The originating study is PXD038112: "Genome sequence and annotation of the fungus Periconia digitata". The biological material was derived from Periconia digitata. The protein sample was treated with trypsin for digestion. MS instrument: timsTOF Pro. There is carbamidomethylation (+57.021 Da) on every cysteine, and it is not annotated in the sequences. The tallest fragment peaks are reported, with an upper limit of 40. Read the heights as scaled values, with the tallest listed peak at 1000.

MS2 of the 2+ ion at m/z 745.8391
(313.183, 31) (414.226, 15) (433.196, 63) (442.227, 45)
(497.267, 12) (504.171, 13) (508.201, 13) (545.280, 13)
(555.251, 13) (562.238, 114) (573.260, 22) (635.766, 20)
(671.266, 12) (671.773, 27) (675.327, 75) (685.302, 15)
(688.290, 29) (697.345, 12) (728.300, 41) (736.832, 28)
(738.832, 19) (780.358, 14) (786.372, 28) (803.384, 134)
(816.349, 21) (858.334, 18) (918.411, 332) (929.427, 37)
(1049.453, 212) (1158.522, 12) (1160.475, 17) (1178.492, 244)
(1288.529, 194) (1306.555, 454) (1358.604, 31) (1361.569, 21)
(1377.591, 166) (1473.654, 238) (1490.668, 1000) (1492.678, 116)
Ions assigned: 1490.668 = p+, 1306.555 = y10+, 918.411 = y7+, 1178.492 = y9+, 1049.453 = y8+, 1288.529 = y10-H2O+, 1377.591 = y11+, 803.384 = y6+, 562.238 = y4+, 675.327 = y5+, 433.196 = y3+, 442.227 = b4+, 929.427 = b8+, 313.183 = b3+, 688.290 = b6+, 736.832 = p-H2O++, 786.372 = y6-NH3+, 573.260 = b5+, 816.349 = b7+, 1160.475 = y9-H2O+, 555.251 = b5-H2O+, 504.171 = int(QEMD), 671.266 = b6-NH3+
Likeliest peptide: IAQEMDQLEEER
P(correct): 0.99
Formula: C60H99N17O25S; Calculated monoisotopic mass: 1489.6719 Da; Share of listed intensity explained: 84%; Backbone bonds with an ion: 9 of 11; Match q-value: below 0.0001; Source protein: Gem-associated protein 5 TPR domain-containing protein (PDIGIT_LOCUS742, A0A9W4U3J6); Protein's organism: Periconia digitata